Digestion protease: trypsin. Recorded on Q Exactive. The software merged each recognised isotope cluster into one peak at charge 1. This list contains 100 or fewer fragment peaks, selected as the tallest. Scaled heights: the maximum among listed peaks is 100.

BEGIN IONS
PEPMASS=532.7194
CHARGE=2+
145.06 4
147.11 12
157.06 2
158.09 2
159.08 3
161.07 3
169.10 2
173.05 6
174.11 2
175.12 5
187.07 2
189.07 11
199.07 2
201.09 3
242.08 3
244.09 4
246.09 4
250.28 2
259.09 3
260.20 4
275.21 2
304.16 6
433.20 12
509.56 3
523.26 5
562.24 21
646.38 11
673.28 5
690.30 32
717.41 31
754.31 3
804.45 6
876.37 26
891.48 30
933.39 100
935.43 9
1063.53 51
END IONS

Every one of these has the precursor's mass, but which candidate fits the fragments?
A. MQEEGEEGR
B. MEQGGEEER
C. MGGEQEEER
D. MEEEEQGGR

Option C, MGGEQEEER. The b and y ions that match come to 2 for A, 5 for B, 9 for C and 2 for D.

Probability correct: 0.99
Matched peaks:
- y(8), 933.39
- y(5), 690.30
- y(7), 876.37
- y(4), 562.24
- y(3), 433.20
- b(2), 189.07
- y(2), 304.16
- y(5)-NH3, 673.28
- y(1), 175.12
- b(3), 246.09
- internal-GGE, 244.09
- a(2), 161.07
- internal-GE-CO, 159.08
- y(1)-NH3, 158.09
- internal-GE, 187.07